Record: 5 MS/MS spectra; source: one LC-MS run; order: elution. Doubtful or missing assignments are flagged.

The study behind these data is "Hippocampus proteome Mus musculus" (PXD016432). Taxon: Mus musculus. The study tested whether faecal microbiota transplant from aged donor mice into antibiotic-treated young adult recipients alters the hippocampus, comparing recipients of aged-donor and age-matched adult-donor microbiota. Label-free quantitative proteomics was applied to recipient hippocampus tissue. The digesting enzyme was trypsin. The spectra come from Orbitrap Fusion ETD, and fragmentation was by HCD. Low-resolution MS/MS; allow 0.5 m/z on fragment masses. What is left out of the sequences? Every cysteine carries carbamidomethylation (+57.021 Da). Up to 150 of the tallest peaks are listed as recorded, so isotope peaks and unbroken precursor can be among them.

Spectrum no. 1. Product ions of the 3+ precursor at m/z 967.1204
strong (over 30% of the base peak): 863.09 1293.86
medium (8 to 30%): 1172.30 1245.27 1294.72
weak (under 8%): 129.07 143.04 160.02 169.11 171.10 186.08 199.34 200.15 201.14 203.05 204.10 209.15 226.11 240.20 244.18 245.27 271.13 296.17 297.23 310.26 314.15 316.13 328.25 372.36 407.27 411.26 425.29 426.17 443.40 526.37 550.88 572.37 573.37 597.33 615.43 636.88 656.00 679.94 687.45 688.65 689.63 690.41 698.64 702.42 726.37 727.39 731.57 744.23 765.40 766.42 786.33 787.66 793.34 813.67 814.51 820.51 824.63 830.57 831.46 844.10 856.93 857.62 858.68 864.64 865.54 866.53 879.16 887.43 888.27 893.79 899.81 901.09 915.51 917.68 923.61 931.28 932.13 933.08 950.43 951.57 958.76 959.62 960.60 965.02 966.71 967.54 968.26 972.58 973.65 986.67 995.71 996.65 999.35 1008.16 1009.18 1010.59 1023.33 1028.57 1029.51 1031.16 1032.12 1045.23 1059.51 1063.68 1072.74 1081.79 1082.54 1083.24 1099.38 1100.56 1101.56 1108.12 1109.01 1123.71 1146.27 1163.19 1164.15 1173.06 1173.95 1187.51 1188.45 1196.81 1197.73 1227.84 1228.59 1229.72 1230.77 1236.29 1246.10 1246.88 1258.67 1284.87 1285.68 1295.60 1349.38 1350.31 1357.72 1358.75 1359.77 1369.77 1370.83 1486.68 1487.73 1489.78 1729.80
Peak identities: y2 (244.18); y5 (572.37); y8 (857.62); y17++ (931.28); y19++ (1031.16); y20++ (1081.79); y23++ (1245.27); y23+++ (830.57); y24++ (1293.86); y24+++ (863.09); b2 (186.08); b3 (314.15); y1-H2O (129.07); y20-H2O++ (1072.74); y5 13C (573.37); y8 13C (858.68)
Call: [Carbamyl]-AAQPPTETAESSQAEEEKDAVDEAKPK (0.75)

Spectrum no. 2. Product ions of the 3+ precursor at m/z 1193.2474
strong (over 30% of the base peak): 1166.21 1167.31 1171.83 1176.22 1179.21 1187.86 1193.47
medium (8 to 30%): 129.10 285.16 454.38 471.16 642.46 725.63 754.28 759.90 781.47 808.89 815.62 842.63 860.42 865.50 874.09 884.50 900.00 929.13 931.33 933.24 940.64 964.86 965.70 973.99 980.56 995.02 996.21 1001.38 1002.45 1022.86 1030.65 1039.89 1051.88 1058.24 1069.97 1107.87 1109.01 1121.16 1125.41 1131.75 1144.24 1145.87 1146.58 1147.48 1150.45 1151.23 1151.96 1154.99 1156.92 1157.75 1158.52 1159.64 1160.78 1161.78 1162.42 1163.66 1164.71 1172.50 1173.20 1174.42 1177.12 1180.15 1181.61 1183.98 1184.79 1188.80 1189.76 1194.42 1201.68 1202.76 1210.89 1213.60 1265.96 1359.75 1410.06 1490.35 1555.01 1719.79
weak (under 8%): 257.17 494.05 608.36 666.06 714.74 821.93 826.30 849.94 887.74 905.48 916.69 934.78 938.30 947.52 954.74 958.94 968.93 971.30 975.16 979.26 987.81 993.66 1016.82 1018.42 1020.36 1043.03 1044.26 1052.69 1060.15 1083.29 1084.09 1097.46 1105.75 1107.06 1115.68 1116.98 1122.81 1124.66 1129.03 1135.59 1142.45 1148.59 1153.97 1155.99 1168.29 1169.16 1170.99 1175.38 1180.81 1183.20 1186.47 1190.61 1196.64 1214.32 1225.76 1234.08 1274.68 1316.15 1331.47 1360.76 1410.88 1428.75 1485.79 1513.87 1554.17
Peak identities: y7 (865.50); y11 (1213.60); y14 (1428.75); y15 (1485.79); y17 (1719.79); y18++ (929.13); y20++ (1051.88); y21++ (1109.01); y23++ (1210.89); y25++ (1331.47); y26++ (1359.75); y27++ (1410.06); y27+++ (940.64); y28++ (1490.35); y29++ (1554.17); b2 (285.16); b4 (471.16); b11++ (608.36); b22++ (1183.20); a2 (257.17); b7 or y17++ (860.42); y19++ or a9 (1002.45); b9 or y29-H2O+++ (1030.65)
Call: [Carbamyl]-KLADQCTGLQGFLVFHSFGGGTGSGFTSLLM[Oxidation]ER (0.25) or K[Carbamyl]LADQCTGLQGFLVFHSFGGGTGSGFTSLLM[Oxidation]ER (0.20)

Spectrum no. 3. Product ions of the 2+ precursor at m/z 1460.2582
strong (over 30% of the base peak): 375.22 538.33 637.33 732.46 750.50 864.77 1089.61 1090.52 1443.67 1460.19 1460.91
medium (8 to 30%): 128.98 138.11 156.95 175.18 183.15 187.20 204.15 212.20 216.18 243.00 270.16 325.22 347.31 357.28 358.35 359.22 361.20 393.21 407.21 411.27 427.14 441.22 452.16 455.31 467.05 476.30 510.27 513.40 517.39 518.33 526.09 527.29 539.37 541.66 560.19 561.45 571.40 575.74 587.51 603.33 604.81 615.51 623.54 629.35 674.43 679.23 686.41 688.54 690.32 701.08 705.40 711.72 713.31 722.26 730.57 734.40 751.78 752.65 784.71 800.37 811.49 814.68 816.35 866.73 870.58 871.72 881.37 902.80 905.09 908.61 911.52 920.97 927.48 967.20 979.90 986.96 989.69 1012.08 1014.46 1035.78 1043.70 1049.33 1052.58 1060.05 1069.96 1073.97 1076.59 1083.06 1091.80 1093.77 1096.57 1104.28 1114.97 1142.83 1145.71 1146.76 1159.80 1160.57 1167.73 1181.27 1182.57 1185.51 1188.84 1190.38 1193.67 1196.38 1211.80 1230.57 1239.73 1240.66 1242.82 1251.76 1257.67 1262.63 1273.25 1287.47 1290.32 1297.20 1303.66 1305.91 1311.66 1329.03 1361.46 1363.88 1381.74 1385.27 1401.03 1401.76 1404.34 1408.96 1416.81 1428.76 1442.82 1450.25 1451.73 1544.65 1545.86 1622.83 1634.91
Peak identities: y3 (375.22); y4 (538.33); y5 (637.33); y11 (1311.66); y13 (1545.86); b2 (216.18); b6 (603.33); b7 (750.50); b11 (1160.57); y3-H2O (357.28); y6-H2O (734.40); b7-H2O (732.46); a5 (518.33); y4 13C (539.37)
Call: KSQTTGFPSLITIFSAPN[Deamidated]YLDVYNNK (0.55) or KSQTTGFPSLITIFSAPNYLDVYNNK isolated at M+1 (0.25)

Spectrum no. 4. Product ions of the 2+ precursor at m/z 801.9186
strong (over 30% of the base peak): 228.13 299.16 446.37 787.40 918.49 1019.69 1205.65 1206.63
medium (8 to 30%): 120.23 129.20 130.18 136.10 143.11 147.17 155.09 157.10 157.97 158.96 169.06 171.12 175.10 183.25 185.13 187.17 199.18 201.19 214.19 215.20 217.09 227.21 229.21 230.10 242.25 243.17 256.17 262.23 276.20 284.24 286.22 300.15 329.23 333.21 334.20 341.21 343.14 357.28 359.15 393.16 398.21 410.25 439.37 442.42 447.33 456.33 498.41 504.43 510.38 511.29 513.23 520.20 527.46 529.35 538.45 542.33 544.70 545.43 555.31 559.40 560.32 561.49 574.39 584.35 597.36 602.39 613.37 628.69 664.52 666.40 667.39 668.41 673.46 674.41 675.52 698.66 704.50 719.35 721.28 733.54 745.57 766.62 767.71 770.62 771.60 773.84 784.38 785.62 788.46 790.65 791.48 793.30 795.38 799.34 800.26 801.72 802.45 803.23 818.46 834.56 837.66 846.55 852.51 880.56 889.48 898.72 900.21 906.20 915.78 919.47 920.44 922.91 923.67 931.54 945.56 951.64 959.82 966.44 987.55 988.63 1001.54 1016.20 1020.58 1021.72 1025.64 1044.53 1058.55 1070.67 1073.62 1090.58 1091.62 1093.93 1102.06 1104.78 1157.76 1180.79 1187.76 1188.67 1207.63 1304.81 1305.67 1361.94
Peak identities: y1 (175.10); y2 (262.23); y3 (333.21); y4 (446.37); y5 (545.43); y6 (673.46); y7 (787.40); y8 (918.49); y9 (1019.69); y10 (1090.58); y11 (1205.65); b1 (157.10); b2 (228.13); b3 (299.16); b4 (398.21); b5 (513.23); b6 (584.35); b10 (1058.55); y9-H2O (1001.54); a1 (129.20); y7 13C (788.46); y9 13C (1020.58)
Call: [Carbamyl]-LAAVDATMNQVLASR (0.90)
Intensity explained: 29%
Cleavages seen: 14 of 14
Protein: Protein disulfide-isomerase A6 (Pdia6, Q3TML0)

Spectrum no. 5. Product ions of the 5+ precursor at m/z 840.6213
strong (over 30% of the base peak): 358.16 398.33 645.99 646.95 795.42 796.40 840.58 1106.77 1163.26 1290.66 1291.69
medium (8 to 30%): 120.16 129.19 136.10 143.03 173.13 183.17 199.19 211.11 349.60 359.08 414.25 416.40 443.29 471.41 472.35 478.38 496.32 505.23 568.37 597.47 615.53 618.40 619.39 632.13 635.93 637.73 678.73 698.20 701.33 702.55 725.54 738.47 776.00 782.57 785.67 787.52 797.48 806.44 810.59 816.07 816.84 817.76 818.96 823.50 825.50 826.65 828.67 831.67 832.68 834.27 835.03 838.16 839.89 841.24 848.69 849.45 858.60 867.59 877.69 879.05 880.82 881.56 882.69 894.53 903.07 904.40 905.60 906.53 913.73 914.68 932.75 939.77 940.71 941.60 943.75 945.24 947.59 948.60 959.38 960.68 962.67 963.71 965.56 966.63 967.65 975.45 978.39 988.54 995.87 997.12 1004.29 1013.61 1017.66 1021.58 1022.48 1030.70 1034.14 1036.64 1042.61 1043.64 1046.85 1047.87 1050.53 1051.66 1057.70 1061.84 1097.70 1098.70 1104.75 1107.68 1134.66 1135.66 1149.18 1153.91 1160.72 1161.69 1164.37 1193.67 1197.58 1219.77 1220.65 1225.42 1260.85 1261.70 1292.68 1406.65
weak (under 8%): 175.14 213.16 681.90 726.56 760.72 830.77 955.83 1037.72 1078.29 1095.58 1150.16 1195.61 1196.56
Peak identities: y1 (175.14); y5 (698.20); y6 (795.42); y6++ (398.33); y7 (894.53); y10 (1193.67); y11 (1290.66); y11++ (645.99); b13 (1406.65); b17++ (962.67); b18++ (1042.61); b19++ (1106.77); b20++ (1163.26); b21++ (1219.77); imm F (120.16); y6 13C (796.40); y11 13C (1291.69)
Call: GLSEDFQRAEDASKFELCQLLPLFLPPTTVPPECHR isolated at M+1 (0.98)
Intensity explained: 25%
Cleavages seen: 12 of 35
Protein: Neurochondrin (Ncdn, Q9Z0E0)